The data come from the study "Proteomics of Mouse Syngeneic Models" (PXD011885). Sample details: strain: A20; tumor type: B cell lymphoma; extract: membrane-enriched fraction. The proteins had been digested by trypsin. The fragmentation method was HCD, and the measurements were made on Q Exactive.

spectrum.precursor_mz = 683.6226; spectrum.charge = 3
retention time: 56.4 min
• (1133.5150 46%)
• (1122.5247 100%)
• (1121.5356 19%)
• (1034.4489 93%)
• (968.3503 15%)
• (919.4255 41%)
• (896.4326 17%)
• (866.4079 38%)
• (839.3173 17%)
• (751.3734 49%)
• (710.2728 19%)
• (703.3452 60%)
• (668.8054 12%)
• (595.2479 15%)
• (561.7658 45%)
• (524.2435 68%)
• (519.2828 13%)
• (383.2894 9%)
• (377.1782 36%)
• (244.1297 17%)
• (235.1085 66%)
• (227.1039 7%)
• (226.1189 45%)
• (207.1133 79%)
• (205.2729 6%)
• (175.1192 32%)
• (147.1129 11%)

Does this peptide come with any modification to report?
None to report.

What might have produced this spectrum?
AHEEQDEESQDNLFSDR
Confidence in the match: 99%

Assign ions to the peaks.
175.1192 y1, 377.1782 y3, 524.2435 y4, 595.2479 b5, 710.2728 b6, 751.3734 y6, 839.3173 b7, 866.4079 y7